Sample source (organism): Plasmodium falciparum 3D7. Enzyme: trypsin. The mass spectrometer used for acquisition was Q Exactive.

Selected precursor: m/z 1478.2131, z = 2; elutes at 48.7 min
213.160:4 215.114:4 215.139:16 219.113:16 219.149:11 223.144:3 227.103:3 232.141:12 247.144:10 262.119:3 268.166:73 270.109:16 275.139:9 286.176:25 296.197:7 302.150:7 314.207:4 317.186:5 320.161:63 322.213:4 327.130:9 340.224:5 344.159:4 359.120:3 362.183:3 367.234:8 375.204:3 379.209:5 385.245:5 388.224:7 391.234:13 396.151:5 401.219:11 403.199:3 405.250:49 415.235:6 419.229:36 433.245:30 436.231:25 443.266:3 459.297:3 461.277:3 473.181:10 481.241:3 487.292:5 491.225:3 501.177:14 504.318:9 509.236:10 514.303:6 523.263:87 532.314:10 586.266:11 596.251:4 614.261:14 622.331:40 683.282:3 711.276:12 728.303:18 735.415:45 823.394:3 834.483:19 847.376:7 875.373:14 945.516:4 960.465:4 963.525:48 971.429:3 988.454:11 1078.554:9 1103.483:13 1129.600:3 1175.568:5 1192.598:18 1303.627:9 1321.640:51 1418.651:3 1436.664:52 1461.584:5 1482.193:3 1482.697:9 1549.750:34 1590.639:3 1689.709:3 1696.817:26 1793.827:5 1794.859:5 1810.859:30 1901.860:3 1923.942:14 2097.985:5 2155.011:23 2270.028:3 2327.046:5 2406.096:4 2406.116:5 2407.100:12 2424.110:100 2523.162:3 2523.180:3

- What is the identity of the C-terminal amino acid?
  Arginine, written R.

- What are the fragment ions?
  y2 +GR (232.141), y3 +F (379.209), y4 +G (436.231), y5 +S (523.263), y6 +V (622.331), y7 +L (735.415), y8 +V (834.483), y9 +E (963.525), y10 +D (1078.554), y11 +N (1192.598), y12 +E (1321.640), y13 +D (1436.664), y14 +I (1549.750), y15 +F (1696.817), y16 +N (1810.859), y17 +L (1923.942), y18 +C[+71.0371] (2097.985), y19 +G (2155.011), y20 +D (2270.028), y21 +G (2327.046), y22 +P (2424.110), y23 +V (2523.180), b2 +IT (215.139), b3 +A (286.176), b4 +F (433.245), b5 +V (532.314), y2-17 (215.114), y3-17 (362.183), y9-18 (945.516), y11-17 (1175.568), y12-18 (1303.627), y13-18 (1418.651), y16-17 (1793.827), y22-18 (2406.096), y22-17 (2407.100), b3-18 (268.166), b4-18 (415.235), b5-18 (514.303), a4 (405.250), a5 (504.318), int VL (213.160), int AF (219.113), int FV-28 (219.149), int FV (247.144), int NF (262.119), int PGD (270.109), int TAF-18 (302.150), int TAF (320.161), int PGDG (327.130), int DEN (359.120), int LNF (375.204), int FVPG (401.219), int TAFV (419.229), int PGDGC[+71.0371] (501.177), int PGDGC[+71.0371]L (614.261)

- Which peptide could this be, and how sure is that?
  ITAFVPGDGC[+71.0371]LNFIDENDEVLVSGFGR
Chance of being right: 0.90

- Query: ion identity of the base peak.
  The ion at m/z 2424.110 is y22, corresponding to the last 22 residues (PGDGCLNFIDENDEVLVSGFGR), charge 1+.